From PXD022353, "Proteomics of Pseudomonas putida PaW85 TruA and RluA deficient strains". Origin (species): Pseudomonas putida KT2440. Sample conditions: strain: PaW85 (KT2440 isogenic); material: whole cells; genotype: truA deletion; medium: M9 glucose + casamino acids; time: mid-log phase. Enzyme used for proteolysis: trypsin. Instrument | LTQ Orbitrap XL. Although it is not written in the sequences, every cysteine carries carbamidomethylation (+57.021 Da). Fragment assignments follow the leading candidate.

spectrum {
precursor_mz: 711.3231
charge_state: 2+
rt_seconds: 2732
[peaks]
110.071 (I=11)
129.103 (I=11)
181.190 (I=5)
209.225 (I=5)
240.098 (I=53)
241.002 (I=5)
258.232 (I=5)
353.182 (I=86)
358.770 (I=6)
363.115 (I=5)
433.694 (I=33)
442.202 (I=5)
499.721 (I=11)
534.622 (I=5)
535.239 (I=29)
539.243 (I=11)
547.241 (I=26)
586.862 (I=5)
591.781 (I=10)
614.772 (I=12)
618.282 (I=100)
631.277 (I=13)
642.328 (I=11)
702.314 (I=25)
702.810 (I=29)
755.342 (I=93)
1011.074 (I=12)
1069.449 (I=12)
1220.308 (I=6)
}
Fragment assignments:
| m/z | ion |
|---|---|
| 547.241 | y4 |
| 618.282 | y5 +A |
| 755.342 | y6 +H |
| 442.202 | y7^2 +Q |
| 499.721 | y8^2 +D |
| 1069.449 | y9 +A |
| 535.239 | y9^2 |
| 591.781 | y10^2 +I |
| 240.098 | b2 +[-17.0265]-QQ |
| 353.182 | b3 +I |
| 539.243 | b5 +AD |
| 433.694 | y7-17^2 |
| 702.314 | parent-18^2 |
| 702.810 | parent-17^2 |
| 110.071 | immonium H |
Peptide candidates:
  [-17.0265]-QQIADQHAENER, 0.99
Explained intensity: 83%
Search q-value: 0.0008
Protein match: Cell division protein FtsB (ftsB, Q88MF8)
Position in protein: 37-48
Neutral mass: 1420.632 Da
Stretches of unproven order: Q1-Q2, E9-R12